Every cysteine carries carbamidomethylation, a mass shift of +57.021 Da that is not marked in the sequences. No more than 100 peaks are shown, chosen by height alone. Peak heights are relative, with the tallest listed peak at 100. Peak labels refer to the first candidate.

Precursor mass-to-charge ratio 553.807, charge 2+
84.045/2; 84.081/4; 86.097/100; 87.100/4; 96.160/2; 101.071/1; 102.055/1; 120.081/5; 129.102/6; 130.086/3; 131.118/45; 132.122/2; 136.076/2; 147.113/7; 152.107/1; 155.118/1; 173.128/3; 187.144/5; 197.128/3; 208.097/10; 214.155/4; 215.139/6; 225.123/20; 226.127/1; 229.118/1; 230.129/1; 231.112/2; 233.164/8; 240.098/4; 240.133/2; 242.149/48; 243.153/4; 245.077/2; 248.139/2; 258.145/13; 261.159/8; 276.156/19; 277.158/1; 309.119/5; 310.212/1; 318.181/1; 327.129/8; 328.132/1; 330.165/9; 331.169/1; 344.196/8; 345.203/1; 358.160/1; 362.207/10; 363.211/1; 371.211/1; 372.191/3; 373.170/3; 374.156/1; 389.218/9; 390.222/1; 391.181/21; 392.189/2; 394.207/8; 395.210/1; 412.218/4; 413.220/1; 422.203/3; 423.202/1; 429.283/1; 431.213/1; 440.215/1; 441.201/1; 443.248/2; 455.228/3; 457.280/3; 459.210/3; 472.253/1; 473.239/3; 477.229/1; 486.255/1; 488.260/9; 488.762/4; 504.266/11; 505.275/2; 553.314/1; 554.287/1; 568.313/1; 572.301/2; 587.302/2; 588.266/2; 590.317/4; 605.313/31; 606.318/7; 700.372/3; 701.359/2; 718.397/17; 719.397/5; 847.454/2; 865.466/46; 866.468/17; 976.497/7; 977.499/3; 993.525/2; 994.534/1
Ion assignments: imm(E-H2O) (84.045), imm(K-NH3) (84.081), imm(L/I) (86.097), imm(L/I) iso1 (87.100), imm(Q) (101.071), imm(E) (102.055), imm(F) (120.081), y1-H2O (129.102), y1-NH3 (130.086), y1 (147.113), internal IT-CO (187.144), internal IT-H2O (197.128), a2 (214.155), internal IT (215.139), b2-NH3 (225.123), b2-NH3 iso1 (226.127), internal ID (229.118), internal FI-CO (233.164), b2 (242.149), b2 iso1 (243.153), internal DE (245.077), y2-H2O (258.145), internal FI (261.159), y2 (276.156), y2 iso1 (277.158), internal TID (330.165), internal TID iso1 (331.169), internal FIT-H2O (344.196), internal IDE (358.160), internal FIT (362.207), internal FIT iso1 (363.211), b3-H2O (371.211), b3-NH3 (372.191), y3-H2O (373.170), y3-NH3 (374.156), b3 (389.218), b3 iso1 (390.222), y3 (391.181), internal ITID (443.248), internal TIDE (459.210), y4-H2O (486.255), y8-H2O²⁺ (488.260), y8-H2O²⁺ iso1 (488.762), y4 (504.266), y5-H2O (587.302), y5 (605.313), y5 iso1 (606.318), y6 (718.397), y6 iso1 (719.397), y7-H2O (847.454), y7 (865.466), y7 iso1 (866.468), y8-NH3 (976.497), y8-NH3 iso1 (977.499), y8 (993.525), y8 iso1 (994.534)
Peptide call: LQFITIDEK (confidence 99%)
Calculated mass: 1105.6019 Da
Share of listed intensity explained: 78%
Backbone bonds with an ion: 8 of 8
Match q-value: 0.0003
Protein match: Uncharacterized protein (PBR_2581, D8DYT6)
Protein positions: 86-94
Species: Segatella baroniae

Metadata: The sample was sourced from Segatella baroniae B14. Protein extraction, SDS-PAGE, in-gel tryptic digest, STAGE tips; nano-LC (C18, 110 min gradient) on Q Exactive HF-X, label-free quantification with MaxQuant. The sample: strain: B14; material: cells; medium: M2-B. The sample was digested using trypsin. Fragmentation | HCD.